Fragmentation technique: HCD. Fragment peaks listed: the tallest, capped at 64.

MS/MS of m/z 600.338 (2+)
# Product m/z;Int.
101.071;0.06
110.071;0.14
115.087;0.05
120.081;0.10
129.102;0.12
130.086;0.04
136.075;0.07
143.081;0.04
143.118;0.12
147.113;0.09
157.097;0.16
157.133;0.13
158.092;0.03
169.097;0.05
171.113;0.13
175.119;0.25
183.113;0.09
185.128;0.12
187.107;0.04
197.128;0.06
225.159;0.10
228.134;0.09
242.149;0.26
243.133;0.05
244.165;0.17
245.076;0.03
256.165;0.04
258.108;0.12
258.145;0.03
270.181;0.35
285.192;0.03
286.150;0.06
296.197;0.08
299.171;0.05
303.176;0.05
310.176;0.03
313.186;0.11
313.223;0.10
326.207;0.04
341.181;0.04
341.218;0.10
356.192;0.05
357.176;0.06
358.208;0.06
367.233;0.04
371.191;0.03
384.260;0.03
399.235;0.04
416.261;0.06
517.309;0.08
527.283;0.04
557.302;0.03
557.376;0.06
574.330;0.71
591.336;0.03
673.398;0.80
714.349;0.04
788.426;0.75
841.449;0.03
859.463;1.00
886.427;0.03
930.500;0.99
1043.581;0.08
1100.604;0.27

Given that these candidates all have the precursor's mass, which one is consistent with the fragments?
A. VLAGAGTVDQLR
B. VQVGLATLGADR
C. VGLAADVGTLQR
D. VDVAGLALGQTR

Candidate C: VGLAADVGTLQR. Count of matched b and y ions: 6 for A, 3 for B, 15 for C and 3 for D.

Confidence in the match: 0.99
Peaks accounted for:
immonium Q 101.07
internal-AA-CO 115.09
a2 129.10
internal-AA 143.08
internal-GL-CO 143.12
b2 157.10
internal-LA-CO 157.13
y1-NH3 158.09
internal-GL 171.11
y1 175.12
internal-LA 185.13
internal-LQ 242.15
internal-LAA 256.17
internal-AAD 258.11
internal-VGT 258.15
b3 270.18
y2-NH3 286.15
y2 303.18
internal-GLAA 313.19
a4 313.22
b4 341.22
internal-AADV 357.18
internal-LAAD 371.19
y3-NH3 399.24
y3 416.26
y4 517.31
b6 527.28
y5-NH3 557.30
y5 574.33
precursor-H2O++ 591.34
y6 673.40
y7 788.43
y8-H2O 841.45
y8 859.46
y9 930.50
y10 1043.58
y11 1100.60